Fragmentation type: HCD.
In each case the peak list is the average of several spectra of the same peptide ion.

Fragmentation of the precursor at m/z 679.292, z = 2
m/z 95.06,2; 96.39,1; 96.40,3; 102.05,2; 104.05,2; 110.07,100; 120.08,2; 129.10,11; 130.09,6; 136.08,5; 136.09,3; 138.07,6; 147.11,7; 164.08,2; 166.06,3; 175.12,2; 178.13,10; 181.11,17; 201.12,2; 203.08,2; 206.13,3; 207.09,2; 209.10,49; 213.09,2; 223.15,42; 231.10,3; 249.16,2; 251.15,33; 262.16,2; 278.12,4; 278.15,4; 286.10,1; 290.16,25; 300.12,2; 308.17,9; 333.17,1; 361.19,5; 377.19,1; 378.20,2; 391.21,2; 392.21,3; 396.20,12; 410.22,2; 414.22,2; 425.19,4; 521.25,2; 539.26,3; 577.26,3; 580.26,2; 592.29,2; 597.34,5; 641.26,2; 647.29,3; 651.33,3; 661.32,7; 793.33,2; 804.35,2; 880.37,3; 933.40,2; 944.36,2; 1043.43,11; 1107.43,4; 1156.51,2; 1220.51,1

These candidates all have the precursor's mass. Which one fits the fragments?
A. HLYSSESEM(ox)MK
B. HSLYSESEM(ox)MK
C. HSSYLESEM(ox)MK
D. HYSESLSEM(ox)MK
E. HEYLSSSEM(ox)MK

Answer: A
The b and y ion matches total 11 for A, 7 for B, 7 for C, 7 for D and 7 for E.

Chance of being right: 95%
Explained peaks:
immonium E	102.05
immonium M	104.05
immonium H	110.07
y_1-H2O	129.10
y_1-NH3	130.09
immonium Y	136.08
y_1	147.11
a_2	223.15
b_2	251.15
y_2	278.15
y_3-CH4SO	361.19
b_3-H2O	396.20
b_3	414.22
y_3	425.19
y_5-CH4SO	577.26
y_5	641.26
parent-CH4SO^2+	647.29
y_7-CH4SO	793.33
b_7	804.35
y_8-CH4SO	880.37
b_8	933.40
y_8	944.36
y_9-CH4SO	1043.43
y_9	1107.43
y_10-CH4SO	1156.51
y_10	1220.51